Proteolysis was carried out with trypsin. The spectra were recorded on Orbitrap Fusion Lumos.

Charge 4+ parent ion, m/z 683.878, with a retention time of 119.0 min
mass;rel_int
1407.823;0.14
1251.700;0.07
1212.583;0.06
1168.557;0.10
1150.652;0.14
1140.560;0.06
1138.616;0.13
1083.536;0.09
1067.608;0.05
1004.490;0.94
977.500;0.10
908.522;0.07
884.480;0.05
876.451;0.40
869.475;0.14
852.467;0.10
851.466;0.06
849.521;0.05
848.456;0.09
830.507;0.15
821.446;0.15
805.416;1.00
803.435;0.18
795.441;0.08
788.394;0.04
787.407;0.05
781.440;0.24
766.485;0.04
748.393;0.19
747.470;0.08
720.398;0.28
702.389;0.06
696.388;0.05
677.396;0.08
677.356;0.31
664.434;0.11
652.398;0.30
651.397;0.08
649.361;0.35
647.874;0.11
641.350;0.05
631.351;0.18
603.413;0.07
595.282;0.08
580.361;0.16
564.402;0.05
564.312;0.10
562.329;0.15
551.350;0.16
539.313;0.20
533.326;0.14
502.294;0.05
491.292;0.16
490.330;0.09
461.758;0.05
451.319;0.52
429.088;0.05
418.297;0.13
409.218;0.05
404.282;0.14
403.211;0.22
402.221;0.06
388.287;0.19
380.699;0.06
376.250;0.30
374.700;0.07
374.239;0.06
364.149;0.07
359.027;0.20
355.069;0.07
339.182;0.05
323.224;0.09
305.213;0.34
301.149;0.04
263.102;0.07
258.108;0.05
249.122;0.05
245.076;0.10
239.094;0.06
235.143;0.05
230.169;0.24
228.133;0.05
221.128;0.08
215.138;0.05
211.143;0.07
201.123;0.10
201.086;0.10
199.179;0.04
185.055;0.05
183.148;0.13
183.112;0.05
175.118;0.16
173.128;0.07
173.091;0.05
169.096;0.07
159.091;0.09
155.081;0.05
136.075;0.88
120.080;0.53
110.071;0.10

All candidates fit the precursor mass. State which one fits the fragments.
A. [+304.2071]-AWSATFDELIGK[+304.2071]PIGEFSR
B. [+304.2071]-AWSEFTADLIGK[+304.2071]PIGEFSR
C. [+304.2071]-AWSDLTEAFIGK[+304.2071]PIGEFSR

Option A: [+304.2071]-AWSATFDELIGK[+304.2071]PIGEFSR.

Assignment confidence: 99%
Explained peaks:
mz,ion
175.118,y1
409.218,y3
595.282,y5
805.416,y7
403.211,y7++
647.874,y9++
1407.823,y10
376.250,b1
562.329,b2
649.361,b3
720.398,b4
821.446,b5
1083.536,b7
1212.583,b8
787.407,y7-H2O
788.394,y7-NH3
631.351,b3-H2O
702.389,b4-H2O
803.435,b5-H2O
364.149,int(TFD)
603.413,int(IGK[+304.2071])
120.080,immonium F
159.091,immonium W
305.213,tag ion